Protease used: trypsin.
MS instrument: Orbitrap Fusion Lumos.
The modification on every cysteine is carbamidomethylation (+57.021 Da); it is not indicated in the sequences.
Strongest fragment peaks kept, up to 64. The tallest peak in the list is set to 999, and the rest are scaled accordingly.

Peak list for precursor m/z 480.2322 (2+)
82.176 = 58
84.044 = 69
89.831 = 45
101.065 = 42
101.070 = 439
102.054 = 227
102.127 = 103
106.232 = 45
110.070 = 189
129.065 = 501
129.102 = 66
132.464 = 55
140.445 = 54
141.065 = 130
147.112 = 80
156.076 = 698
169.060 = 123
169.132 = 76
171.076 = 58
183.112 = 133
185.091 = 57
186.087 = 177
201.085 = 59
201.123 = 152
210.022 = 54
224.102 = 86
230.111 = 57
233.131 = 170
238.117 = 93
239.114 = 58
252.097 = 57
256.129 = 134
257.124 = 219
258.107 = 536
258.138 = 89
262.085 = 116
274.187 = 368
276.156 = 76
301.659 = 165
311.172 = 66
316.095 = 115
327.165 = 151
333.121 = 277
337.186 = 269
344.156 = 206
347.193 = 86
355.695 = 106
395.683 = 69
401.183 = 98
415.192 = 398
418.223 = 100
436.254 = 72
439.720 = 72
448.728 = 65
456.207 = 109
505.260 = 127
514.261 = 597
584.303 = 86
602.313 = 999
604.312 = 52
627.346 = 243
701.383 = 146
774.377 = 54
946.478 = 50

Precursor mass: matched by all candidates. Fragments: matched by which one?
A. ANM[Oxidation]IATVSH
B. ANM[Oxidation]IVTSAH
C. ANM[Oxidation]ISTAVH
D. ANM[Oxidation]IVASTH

D
Matched b and y ions stand at 6 for A, 7 for B, 6 for C and 9 for D.

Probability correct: 99%
Marked peaks: 156.076 -> y1 | 257.124 -> y2 | 344.156 -> y3 | 415.192 -> y4 | 514.261 -> y5 | 627.346 -> y6 | 774.377 -> y7 | 186.087 -> b2 | 333.121 -> b3 | 239.114 -> y2-H2O | 169.060 -> b2-NH3 | 316.095 -> b3-NH3 | 110.070 -> H immonium